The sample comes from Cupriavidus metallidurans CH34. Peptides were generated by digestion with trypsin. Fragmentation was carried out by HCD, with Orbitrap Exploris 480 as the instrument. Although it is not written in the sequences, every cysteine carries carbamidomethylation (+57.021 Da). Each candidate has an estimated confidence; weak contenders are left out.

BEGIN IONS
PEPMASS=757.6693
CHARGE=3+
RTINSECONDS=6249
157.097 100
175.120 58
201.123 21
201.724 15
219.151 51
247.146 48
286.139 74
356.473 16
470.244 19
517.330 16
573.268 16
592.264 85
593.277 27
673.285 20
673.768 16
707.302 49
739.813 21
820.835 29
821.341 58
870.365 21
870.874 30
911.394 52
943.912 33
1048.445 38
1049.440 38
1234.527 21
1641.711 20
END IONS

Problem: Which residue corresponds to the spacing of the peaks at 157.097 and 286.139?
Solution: Gap of 129.042 observed, consistent with residue mass 129.043 for glutamate (E).

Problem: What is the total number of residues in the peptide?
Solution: Residues: 19.

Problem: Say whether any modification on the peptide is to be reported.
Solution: Yes. Modification(s): deamidation on N15.

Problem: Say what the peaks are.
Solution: [(175.120, "y1 +R"), (592.264, "y4 +CWA"), (707.302, "y5 +N[+0.9840]"), (911.394, "y7 +GF"), (1048.445, "y8 +H"), (1234.527, "y10 +AD"), (820.835, "y13 2+ +YDQ"), (870.365, "y14 2+ +V"), (943.912, "y15 2+ +F"), (157.097, "b2 +GV"), (286.139, "b3 +E"), (673.285, "y11-NH3 2+"), (1049.440, "y17-NH3 2+"), (219.151, "int VF-CO"), (247.146, "int VF"), (870.874, "y14 2+ isotope")]

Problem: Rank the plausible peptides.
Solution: GVEVFVYDQADHGFN[+0.9840]CWAR
Est. probability: 0.99

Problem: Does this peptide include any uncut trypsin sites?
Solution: Missed cleavages: none.

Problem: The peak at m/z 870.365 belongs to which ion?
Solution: Ion y14 2+ is the peak at m/z 870.365: the last 14 residues (VYDQADHGFNCWAR), charge 2+.

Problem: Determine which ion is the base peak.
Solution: The peak at m/z 157.097 belongs to b2, i.e. the first 2 residues (GV), charge 1+.

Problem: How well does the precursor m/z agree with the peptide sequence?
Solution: The error is +0.4 ppm, given a calculated m/z of 757.6690.